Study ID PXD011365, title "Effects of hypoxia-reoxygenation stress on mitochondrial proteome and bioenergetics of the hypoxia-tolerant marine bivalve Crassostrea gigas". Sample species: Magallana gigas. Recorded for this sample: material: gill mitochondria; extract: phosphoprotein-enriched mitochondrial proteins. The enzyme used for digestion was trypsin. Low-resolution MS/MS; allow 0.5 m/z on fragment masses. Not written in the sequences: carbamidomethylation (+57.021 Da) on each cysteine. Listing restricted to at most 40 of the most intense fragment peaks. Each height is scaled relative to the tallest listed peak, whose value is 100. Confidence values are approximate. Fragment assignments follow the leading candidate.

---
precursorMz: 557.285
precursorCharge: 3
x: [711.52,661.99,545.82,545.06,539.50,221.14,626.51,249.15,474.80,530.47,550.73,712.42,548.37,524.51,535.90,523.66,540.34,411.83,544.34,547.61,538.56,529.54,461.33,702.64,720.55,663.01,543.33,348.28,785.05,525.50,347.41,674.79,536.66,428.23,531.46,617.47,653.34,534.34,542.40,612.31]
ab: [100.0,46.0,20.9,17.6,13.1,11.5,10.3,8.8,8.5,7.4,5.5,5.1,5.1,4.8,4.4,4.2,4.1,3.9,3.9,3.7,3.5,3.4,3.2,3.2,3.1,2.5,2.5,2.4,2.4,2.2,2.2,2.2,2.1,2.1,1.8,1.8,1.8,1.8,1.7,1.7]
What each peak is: 626.51 (y10++), 661.99 (y11++), 711.52 (y12++), 474.80 (y12+++), 785.05 (y13++), 249.15 (b2), 348.28 (b3), 221.14 (a2)
ID: TFVAENADEKPHRR - very strong
Modifications: none
Elemental formula: C71H112N24O23
Theoretical neutral mass: 1668.8332 Da
Share of listed intensity explained: 56%
Neutral mass: 1668.833 Da